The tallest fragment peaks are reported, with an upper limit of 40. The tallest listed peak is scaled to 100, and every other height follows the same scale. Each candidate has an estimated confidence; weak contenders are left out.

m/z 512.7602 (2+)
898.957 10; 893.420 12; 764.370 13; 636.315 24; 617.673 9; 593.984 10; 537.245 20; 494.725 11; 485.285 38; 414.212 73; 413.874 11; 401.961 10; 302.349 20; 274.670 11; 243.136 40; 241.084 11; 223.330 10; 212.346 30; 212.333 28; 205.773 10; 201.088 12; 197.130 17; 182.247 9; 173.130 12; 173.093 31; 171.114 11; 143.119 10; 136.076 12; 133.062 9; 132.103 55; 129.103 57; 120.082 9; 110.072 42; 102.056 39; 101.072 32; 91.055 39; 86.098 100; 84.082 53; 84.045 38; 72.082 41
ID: AEQHAVQEL
Estimated confidence: high
Molecular formula: C43H69N13O16
Theoretical neutral mass: 1023.4985 Da
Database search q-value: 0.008
Protein match: Rho-related BTB domain-containing protein 1 (RHOBTB1, O94844)
Species: Homo sapiens
Order not shown by the fragments: A1-E2, Q3-A5
Peak annotations:
898.957 10 (unassigned); 893.420 12 (b8); 764.370 13 (b7); 636.315 24 (b6); 617.673 9 (unassigned); 593.984 10 (unassigned); 537.245 20 (b5); 494.725 11 (unassigned); 485.285 38 (unassigned); 414.212 73 (unassigned); 413.874 11 (unassigned); 401.961 10 (unassigned); 302.349 20 (unassigned); 274.670 11 (unassigned); 243.136 40 (y2-H2O); 241.084 11 (unassigned); 223.330 10 (unassigned); 212.346 30 (unassigned); 212.333 28 (unassigned); 205.773 10 (unassigned); 201.088 12 (b2); 197.130 17 (unassigned); 182.247 9 (unassigned); 173.130 12 (unassigned); 173.093 31 (a2); 171.114 11 (unassigned); 143.119 10 (unassigned); 136.076 12 (unassigned); 133.062 9 (unassigned); 132.103 55 (y1); 129.103 57 (unassigned); 120.082 9 (unassigned); 110.072 42 (imm. H); 102.056 39 (imm. E); 101.072 32 (imm. Q); 91.055 39 (unassigned); 86.098 100 (imm. L/I); 84.082 53 (unassigned); 84.045 38 (imm. E-H2O); 72.082 41 (imm. V)

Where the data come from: The sample was sourced from Homo sapiens. Was there a digestion step? No, the peptides were measured without protease treatment. Mass spectrometer: Q Exactive HF. Fragmentation method: HCD.